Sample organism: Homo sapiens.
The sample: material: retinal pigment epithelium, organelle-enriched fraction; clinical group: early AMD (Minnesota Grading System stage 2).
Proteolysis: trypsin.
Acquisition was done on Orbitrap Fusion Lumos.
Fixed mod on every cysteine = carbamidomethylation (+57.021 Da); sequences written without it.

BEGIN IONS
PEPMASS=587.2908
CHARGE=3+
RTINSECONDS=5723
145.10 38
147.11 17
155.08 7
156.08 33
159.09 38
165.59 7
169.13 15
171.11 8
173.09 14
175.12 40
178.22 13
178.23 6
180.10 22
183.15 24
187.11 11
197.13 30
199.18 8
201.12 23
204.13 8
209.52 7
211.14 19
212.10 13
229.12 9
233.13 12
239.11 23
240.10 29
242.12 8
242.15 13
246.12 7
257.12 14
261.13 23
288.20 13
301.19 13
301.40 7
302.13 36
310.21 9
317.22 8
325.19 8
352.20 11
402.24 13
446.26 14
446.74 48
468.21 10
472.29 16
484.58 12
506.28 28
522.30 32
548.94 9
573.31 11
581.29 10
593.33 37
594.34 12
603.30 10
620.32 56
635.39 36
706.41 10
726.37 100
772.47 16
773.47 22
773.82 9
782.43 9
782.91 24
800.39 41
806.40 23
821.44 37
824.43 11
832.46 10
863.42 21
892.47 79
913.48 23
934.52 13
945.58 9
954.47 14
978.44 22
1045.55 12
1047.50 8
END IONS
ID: THLGLIM(ox)DGWNSMIR
Est. probability: 99%
Not ruled out: n/a
Modifications: oxidation on M7
Molecular formula: C76H122N22O22S2
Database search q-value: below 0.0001
Organism: Homo sapiens
Neutral mass: 1758.851 Da
Order taken from the database: T1-H2, G4-L5, S12-M13
Fragment ions:
mz,ion
175.12,y1
288.20,y2
506.28,y4
620.32,y5
806.40,y6
863.42,y7
978.44,y8
239.11,b2
352.20,b3
522.30,b5
635.39,b6
782.43,b7
954.47,b9
581.29,precursor-H2O(3+)
159.09,imm W